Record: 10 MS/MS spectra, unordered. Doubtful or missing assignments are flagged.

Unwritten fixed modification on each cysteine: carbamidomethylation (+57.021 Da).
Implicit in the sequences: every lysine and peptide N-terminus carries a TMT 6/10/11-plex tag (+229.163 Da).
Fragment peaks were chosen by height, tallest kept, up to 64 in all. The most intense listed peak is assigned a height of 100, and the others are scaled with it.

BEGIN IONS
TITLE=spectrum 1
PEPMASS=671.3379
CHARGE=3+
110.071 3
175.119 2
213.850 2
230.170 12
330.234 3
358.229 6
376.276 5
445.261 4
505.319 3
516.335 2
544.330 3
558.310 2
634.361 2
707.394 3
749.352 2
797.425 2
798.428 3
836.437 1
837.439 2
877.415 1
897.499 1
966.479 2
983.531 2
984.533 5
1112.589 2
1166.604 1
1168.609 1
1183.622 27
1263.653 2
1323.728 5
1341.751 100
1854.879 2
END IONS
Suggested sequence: CMIDQAHQEERPIR
Reliability: low, 60%
Runners-up: none in contention
Fragment annotation: y1+ +R at 175.119, y10+ at 1263.653, b4+ at 749.352, b5+ +Q at 877.415, imm H at 110.071, whole tag at 230.170

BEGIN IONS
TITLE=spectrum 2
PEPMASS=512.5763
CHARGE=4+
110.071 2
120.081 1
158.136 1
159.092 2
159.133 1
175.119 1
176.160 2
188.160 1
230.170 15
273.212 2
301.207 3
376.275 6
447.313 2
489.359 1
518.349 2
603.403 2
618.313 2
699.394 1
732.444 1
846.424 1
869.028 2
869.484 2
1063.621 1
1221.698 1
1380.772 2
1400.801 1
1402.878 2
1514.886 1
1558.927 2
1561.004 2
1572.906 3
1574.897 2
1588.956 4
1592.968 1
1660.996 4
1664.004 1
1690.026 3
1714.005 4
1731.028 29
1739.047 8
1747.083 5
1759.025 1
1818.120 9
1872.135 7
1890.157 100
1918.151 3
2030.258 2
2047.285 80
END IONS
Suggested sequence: AWGGKKENLK
Reliability: fairly high, 90%
Runners-up: none in contention
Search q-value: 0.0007; Protein's organism: Homo sapiens; Order taken from the database: G3-K6
Fragment annotation: y1+ +K at 376.275, y2+ +L at 489.359, y3+ +N at 603.403, y4+ +E at 732.444, y8+ at 1561.004, y9+ +W at 1747.083, b1+ +A at 301.207, b8+ at 1558.927, a1+ at 273.212, precursor+ at 2047.285, imm W at 159.092, whole tag at 230.170

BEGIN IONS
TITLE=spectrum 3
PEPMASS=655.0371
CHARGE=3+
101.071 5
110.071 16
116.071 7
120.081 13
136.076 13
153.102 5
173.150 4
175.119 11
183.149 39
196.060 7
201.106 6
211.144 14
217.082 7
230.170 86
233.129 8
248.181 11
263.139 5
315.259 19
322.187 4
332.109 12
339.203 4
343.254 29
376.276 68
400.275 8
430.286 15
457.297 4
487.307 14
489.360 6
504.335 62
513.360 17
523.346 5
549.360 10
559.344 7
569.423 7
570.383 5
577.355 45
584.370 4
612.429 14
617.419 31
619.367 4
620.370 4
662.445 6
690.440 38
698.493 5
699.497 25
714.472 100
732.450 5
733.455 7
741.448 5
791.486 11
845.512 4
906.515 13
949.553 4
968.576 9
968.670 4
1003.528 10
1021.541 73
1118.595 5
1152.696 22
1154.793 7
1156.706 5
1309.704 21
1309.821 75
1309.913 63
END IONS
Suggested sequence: ISFITDDPMPLQK
Reliability: high, 99%
Runners-up: none in contention
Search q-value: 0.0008; Protein's organism: Homo sapiens; Order taken from the database: none
Fragment annotation: y1+ +K at 376.276, y2+ +Q at 504.335, y3+ +L at 617.419, y4+ +P at 714.472, y5+ +M at 845.512, b1+ +I at 343.254, b2+ +S at 430.286, b3+ +F at 577.355, b4+ +I at 690.440, b5+ +T at 791.486, b6+ +D at 906.515, b7+ +D at 1021.541, b8+ +P at 1118.595, y2-NH3+ at 487.307, b3-H2O+ at 559.344, b7-H2O+ at 1003.528, a1+ at 315.259, a3+ at 549.360, a4+ at 662.445, internal PL-CO at 183.149, internal PL at 211.144, internal TD at 217.082, internal TDD at 332.109, internal PLQ at 339.203, imm Q at 101.071, imm F at 120.081, whole tag at 230.170

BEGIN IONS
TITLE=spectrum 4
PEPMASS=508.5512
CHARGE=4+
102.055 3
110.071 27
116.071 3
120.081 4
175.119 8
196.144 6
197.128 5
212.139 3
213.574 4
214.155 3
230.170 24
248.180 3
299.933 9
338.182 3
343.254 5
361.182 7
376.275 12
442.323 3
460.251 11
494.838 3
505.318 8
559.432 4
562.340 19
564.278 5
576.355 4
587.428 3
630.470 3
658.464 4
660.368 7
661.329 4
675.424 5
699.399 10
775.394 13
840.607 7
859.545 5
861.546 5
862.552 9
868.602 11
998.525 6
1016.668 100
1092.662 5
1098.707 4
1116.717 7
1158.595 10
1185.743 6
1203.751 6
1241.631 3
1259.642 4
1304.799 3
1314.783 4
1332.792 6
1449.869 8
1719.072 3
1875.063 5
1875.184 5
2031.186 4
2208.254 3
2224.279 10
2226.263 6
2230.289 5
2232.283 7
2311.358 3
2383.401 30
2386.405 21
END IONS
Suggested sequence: KAPIFTSEHGEK
Reliability: high, 99%
Runners-up: none in contention
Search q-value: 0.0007; Protein's organism: Homo sapiens; Order taken from the database: P3-I4, F5-T6
Fragment annotation: y1+ +K at 376.275, y2+ +E at 505.318, y3+ +G at 562.340, y4+ +H at 699.399, b1+ +K at 587.428, b2+ +A at 658.464, b4+ +PI at 868.602, b6+ +FT at 1116.717, b7+ +S at 1203.751, b8+ +E at 1332.792, y9-NH3+ at 1259.642, b6-H2O+ at 1098.707, b7-H2O+ at 1185.743, b8-H2O+ at 1314.783, a1+ at 559.432, a2+ at 630.470, a4+ at 840.607, a8+ at 1304.799, precursor+ at 2031.186, imm E at 102.055, imm H at 110.071, imm F at 120.081, whole tag at 230.170

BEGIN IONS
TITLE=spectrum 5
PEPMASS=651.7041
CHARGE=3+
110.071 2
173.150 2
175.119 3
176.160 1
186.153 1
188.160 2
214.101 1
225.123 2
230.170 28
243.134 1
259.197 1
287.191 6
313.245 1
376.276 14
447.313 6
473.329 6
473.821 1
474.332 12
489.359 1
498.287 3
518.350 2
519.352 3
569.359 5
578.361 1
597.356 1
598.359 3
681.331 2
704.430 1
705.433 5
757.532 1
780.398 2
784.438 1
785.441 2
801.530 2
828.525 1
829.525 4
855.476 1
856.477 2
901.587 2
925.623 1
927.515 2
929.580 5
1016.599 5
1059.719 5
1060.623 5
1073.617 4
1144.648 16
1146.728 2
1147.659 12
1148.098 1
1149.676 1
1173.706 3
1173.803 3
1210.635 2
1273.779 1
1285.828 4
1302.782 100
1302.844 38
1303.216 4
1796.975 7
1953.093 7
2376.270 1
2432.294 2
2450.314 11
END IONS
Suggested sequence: KVNEMIVTGQYGR
Reliability: fairly high, 90%
Runners-up: none in contention
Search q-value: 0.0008; Protein's organism: Homo sapiens; Order taken from the database: K1-E4, T8-G12
Fragment annotation: y1+ +R at 175.119, y6+ at 681.331, y7+ +V at 780.398, b4+ at 929.580, b5+ +M at 1060.623, b6+ +I at 1173.706, a4+ at 901.587, precursor+ at 1953.093, whole tag at 230.170

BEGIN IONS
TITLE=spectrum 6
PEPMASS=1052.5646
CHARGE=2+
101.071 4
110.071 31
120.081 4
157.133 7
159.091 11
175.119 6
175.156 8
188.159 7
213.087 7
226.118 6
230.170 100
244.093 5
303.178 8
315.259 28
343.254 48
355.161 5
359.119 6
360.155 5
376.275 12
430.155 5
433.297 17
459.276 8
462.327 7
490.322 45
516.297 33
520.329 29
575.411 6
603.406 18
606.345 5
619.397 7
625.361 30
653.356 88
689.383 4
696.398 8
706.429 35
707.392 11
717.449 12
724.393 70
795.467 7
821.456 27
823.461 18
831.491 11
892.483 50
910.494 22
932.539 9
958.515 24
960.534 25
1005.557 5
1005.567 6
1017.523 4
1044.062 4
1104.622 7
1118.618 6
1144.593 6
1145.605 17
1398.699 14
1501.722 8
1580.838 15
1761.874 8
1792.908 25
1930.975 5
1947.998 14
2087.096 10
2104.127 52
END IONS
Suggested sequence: IFINNEWHDSVSGK
Reliability: high, 99%
Runners-up: none in contention
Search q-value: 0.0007; Protein's organism: Homo sapiens; Order taken from the database: none
Fragment annotation: y1+ +K at 376.275, y2+ +G at 433.297, y3+ +S at 520.329, y4+ +V at 619.397, y5+ +S at 706.429, y6+ +D at 821.456, y7+ +H at 958.515, y8+ +W at 1144.593, y11+ +NNE at 1501.722, y13+ +FI at 1761.874, b1+ +I at 343.254, b2+ +F at 490.322, b3+ +I at 603.406, b4+ +N at 717.449, b5+ +N at 831.491, b6+ +E at 960.534, b9+ +WHD at 1398.699, a1+ at 315.259, a2+ at 462.327, a3+ at 575.411, a6+ at 932.539, precursor+ at 2104.127, imm H at 110.071, imm F at 120.081, imm W at 159.091, whole tag at 230.170

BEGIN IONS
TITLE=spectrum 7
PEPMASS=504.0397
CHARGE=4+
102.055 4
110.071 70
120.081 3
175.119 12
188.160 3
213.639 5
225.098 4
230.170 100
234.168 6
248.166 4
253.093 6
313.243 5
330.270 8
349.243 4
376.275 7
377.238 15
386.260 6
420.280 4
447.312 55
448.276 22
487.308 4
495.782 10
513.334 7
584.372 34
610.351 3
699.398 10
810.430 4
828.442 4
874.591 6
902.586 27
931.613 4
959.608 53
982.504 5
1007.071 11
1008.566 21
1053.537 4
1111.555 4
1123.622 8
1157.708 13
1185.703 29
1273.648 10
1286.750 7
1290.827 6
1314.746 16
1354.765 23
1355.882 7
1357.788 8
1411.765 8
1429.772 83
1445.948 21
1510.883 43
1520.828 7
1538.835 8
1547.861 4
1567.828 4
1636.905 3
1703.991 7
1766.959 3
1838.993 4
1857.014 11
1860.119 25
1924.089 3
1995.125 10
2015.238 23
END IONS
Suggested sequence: FAPKGPEEDHKA
Reliability: high, 99%
Runners-up: none in contention
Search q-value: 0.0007; Protein's organism: Homo sapiens; Order taken from the database: P3-K4, P6-E7
Fragment annotation: y2+ +KA at 447.312, y3+ +H at 584.372, y4+ +D at 699.398, y5+ +E at 828.442, y8+ +GPE at 1111.555, y11+ +APK at 1636.905, b1+ +F at 377.238, b2+ +A at 448.276, b4+ +PK at 902.586, b5+ +G at 959.608, b7+ +PE at 1185.703, b8+ +E at 1314.746, b9+ +D at 1429.772, b11+ +HK at 1924.089, y5-H2O+ at 810.430, y10-H2O+ at 1547.861, b9-H2O+ at 1411.765, a1+ at 349.243, a2+ at 420.280, a4+ at 874.591, a5+ at 931.613, a7+ at 1157.708, a8+ at 1286.750, precursor++ at 1007.071, internal DH-CO at 225.098, internal DH at 253.093, internal DHK at 610.351, imm E at 102.055, imm H at 110.071, imm F at 120.081, whole tag at 230.170

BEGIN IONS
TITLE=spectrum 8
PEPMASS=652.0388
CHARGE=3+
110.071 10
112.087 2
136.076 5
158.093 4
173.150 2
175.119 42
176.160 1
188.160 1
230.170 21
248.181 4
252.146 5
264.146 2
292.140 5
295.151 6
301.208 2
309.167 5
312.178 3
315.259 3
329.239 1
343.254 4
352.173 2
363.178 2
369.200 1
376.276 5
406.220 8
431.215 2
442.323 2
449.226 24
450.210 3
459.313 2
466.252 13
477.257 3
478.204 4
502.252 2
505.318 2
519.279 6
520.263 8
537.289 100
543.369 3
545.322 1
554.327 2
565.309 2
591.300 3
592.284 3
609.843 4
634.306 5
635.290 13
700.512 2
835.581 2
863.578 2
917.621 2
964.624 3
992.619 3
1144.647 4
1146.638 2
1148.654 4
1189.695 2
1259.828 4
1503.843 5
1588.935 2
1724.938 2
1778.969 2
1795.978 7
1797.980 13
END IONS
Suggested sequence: GSLSSLKEEGGLYR
Reliability: low, 60%
Runners-up: none in contention
Fragment annotation: y1+ +R at 175.119, y5+ at 565.309, b11+ at 1503.843, y1-NH3+ at 158.093, a3+ at 459.313, imm R-NH3 at 112.087, imm Y at 136.076, whole tag at 230.170

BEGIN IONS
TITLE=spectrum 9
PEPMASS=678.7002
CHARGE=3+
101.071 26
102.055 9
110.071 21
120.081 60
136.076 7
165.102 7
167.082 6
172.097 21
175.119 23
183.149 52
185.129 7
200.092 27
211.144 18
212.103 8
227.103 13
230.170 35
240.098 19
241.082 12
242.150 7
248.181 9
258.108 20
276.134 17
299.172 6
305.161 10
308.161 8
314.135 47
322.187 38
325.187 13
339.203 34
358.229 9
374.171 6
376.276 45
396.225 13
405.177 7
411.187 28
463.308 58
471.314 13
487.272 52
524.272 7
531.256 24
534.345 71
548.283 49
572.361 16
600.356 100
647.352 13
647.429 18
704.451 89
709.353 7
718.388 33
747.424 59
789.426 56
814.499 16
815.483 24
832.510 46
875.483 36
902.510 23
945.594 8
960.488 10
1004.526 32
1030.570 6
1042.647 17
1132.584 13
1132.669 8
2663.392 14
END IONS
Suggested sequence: QEIFQEQLAAVPEFR
Reliability: high, 99%
Runners-up: none in contention
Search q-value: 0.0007; Protein's organism: Homo sapiens; Order taken from the database: P12-E13
Fragment annotation: y1+ +R at 175.119, y2+ +F at 322.187, y4+ +PE at 548.283, y5+ +V at 647.352, y6+ +A at 718.388, y7+ +A at 789.426, y8+ +L at 902.510, y9+ +Q at 1030.570, b1+ +Q at 358.229, b2+ +E at 487.272, b3+ +I at 600.356, b4+ +F at 747.424, b5+ +Q at 875.483, b6+ +E at 1004.526, b7+ +Q at 1132.584, y2-NH3+ at 305.161, y4-NH3+ at 531.256, y12-NH3++ at 709.353, a3+ at 572.361, internal LA at 185.129, internal PE at 227.103, internal QE-H2O at 240.098, internal QL at 242.150, internal QE at 258.108, internal FQ at 276.134, internal AAVP at 339.203, internal PEF at 374.171, internal FQE at 405.177, imm Q at 101.071, imm E at 102.055, imm F at 120.081, whole tag at 230.170

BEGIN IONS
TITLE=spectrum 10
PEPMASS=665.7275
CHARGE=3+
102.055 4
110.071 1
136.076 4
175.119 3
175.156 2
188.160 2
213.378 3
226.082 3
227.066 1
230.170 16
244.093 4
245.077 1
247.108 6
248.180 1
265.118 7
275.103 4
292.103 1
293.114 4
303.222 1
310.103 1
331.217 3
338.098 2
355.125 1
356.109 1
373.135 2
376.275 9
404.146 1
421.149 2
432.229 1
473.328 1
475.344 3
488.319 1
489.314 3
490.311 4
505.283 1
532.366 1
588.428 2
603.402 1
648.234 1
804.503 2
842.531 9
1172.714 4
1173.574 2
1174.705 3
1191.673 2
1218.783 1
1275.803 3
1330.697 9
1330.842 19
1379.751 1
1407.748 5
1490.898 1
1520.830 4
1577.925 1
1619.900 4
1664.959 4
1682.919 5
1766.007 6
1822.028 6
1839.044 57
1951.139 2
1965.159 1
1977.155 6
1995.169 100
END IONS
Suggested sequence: TSSSQGGKSELVK
Reliability: fairly high, 90%
Runners-up: none in contention
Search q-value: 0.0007; Protein's organism: Homo sapiens; Order taken from the database: S4-Q5, G7-K8, S9-E10
Fragment annotation: y1+ +K at 376.275, y2+ +V at 475.344, y3+ +L at 588.428, y5+ +SE at 804.503, y7+ +GK at 1218.783, y8+ +G at 1275.803, y10+ +SQ at 1490.898, y11+ +S at 1577.925, y12+ +S at 1664.959, b1+ +T at 331.217, b3+ +SS at 505.283, b8+ at 1191.673, b10+ +SE at 1407.748, b11+ +L at 1520.830, b12+ +V at 1619.900, a1+ at 303.222, a10+ at 1379.751, precursor+ at 1995.169, imm E at 102.055, whole tag at 230.170

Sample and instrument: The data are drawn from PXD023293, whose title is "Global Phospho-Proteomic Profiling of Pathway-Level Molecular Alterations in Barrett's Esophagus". Sample source (organism): Homo sapiens. The digesting enzyme was trypsin. Note that the instrument was Q Exactive HF-X. Note that fragments of known charge are reported as if singly charged.